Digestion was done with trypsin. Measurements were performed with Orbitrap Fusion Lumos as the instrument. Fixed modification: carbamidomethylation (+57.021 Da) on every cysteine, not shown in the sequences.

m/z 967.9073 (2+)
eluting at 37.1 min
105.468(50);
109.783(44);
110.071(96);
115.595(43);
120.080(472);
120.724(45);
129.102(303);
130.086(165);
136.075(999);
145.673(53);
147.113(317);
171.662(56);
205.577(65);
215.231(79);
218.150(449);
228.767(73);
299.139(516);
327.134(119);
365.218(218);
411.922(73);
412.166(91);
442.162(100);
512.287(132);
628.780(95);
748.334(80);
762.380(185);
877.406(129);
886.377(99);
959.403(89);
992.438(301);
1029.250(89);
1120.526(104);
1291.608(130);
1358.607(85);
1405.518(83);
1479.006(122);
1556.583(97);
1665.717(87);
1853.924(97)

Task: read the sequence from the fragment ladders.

The precursor ion at m/z 967.9073 carries charge 2+, so its neutral mass is 1933.800 Da.

The y ions, taken from the C-terminus, build up from water plus a proton (19.018):
y1 147.113: +128.095 = K
y2 218.150: +71.037 = A
y3 365.218: +147.068 = F
y4 512.287: +147.069 = F
y6 762.380: +250.093 = a gap that could be S + Y
y7 877.406: +115.026 = D
y8 992.438: +115.032 = a gap consistent with D
y9 1120.526: +128.088 = K
y11 1291.608: +171.082 = a gap that could be G + N
From the last y ion up to MH+: 643.20 = residues not identified by this step

From the N-terminus, the b series, with one proton (1.007) as its origin:
b2 327.134: +326.127 = a gap consistent with Y + Y
b3 442.162: +115.028 = D

Joining the ladders at b 442.162 and y 1291.608: 202.04 = a gap that could be D + S

Partial sequence: <326.127>D<202.04><171.082>K<115.032>D<250.093>FFAK.

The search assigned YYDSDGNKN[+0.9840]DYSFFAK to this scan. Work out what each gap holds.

YY weighs 326.127, for the gap of 326.127.
SD weighs 202.059, for the gap of 202.04.
GN weighs 171.064, for the gap of 171.082.
N[+0.9840] weighs 115.027, for the gap of 115.032.
YS weighs 250.095, for the gap of 250.093.
Peptide mass: 1933.801 Da (calculated).

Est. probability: 99%
Peaks accounted for: immonium F 120.080, y1-H2O 129.102, y1-NH3 130.086, immonium Y 136.075, y1 147.113, y2 218.150, a2 299.139, b2 327.134, y3 365.218, b3 442.162, y4 512.287, y6 762.380, y7 877.406, y15++ 886.377, precursor-NH3++ 959.403, y8 992.438, y9 1120.526, y11 1291.608, b12-H2O 1405.518